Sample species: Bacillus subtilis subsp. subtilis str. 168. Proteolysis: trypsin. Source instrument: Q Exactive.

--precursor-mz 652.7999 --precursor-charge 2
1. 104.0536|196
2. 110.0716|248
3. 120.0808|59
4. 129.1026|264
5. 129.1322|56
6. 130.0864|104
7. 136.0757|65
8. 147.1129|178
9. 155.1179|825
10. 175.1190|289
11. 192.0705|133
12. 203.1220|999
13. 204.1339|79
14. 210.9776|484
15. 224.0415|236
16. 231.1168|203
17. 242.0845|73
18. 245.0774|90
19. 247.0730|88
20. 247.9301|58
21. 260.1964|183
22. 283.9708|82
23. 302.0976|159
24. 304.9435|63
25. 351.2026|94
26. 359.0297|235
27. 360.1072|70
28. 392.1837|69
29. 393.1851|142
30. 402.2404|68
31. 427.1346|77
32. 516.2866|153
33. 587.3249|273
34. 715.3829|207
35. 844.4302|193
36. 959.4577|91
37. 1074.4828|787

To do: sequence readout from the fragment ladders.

Neutral precursor mass: 1303.585 Da, from m/z 652.7999 at charge 2+.

y ladder, starting at 19.018 for water plus a proton, read from the C-terminus:
y1 175.1190: +156.1012 = R
y3 402.2404: +227.1214 = a mass that would fit A + R, or L/I + N, or Q + V
y4 516.2866: +114.0462 = N
y5 587.3249: +71.0383 = A
y6 715.3829: +128.0580 = Q
y7 844.4302: +129.0473 = E
y8 959.4577: +115.0275 = D
y9 1074.4828: +115.0251 = D
From the final y ion to the whole peptide (MH+): 230.11 = a mass that would fit E + T, or M + V

These singly charged ions give only part of the sequence: [230.11 Da]DDEQAN[227.1214 Da]R.

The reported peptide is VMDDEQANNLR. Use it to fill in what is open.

VM accounts for the 230.11 gap (calc. 230.109).
NL accounts for the 227.1214 gap (calc. 227.127).
Peptide mass: 1303.583 Da (calculated).

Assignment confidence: 99%
Annotated peaks: 175.1190 = y1+, 402.2404 = y3+, 516.2866 = y4+, 587.3249 = y5+, 715.3829 = y6+, 844.4302 = y7+, 959.4577 = y8+, 1074.4828 = y9+, 231.1168 = b2+, 203.1220 = a2+, 245.0774 = int. DE, 247.0730 = int. MD, 104.0536 = imm(M)